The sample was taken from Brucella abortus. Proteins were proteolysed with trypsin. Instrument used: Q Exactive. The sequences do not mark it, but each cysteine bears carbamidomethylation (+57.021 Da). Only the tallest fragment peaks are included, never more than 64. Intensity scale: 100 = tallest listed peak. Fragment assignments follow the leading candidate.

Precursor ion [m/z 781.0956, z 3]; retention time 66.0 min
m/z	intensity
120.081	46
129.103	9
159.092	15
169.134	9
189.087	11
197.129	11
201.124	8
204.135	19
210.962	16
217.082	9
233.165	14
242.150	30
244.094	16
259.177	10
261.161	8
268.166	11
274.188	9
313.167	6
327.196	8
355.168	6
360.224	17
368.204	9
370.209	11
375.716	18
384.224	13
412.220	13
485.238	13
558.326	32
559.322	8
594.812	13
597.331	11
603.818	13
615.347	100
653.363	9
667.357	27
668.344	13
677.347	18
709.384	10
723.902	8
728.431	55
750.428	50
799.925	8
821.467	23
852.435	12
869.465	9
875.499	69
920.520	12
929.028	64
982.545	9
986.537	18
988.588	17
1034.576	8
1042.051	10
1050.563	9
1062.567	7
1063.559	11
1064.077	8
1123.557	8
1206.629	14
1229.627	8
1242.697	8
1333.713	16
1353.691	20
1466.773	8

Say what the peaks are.
204.135 is y2 +GK, 360.224 is y4 +GV, 558.326 is y6 +PT, 615.347 is y7 +G, 728.431 is y8 +L, 875.499 is y9 +F, 988.588 is y10 +I, 929.028 is y18(2+), 986.537 is y19(2+) +D, 1050.563 is y20(2+) +Q, 242.150 is b3 +AGL, 370.209 is b4 +Q, 485.238 is b5 +D, 852.435 is b8 +PNR, 1062.567 is b10 +PI, 1206.629 is b12 +GS, 603.818 is b12(2+), 1353.691 is b13 +F, 677.347 is b13(2+), 1466.773 is b14 +I, 129.103 is y1-H2O, 597.331 is y7-H2O, 559.322 is y11-H2O(2+), 920.520 is y18-NH3(2+), 1042.051 is y20-NH3(2+), 594.812 is b12-H2O(2+), 668.344 is b13-H2O(2+), 1034.576 is a10, 233.165 is internal FI-CO, 244.094 is internal QD, 261.161 is internal FI, 268.166 is internal PIG, 368.204 is internal PNR, 412.220 is internal PTGVG, 120.081 is imm F

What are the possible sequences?
AGLQDPNRPIGSFIFLGPTGVGK
P(correct): 99%

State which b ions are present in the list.
b3, b4, b5, b8, b10, b12, b13 and b14.

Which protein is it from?
Chaperone protein ClpB (clpB, Q57B27), residues 589 to 611.

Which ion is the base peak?
You are looking at y7 at m/z 615.347, which corresponds to the last 7 residues (GPTGVGK), charge 1+.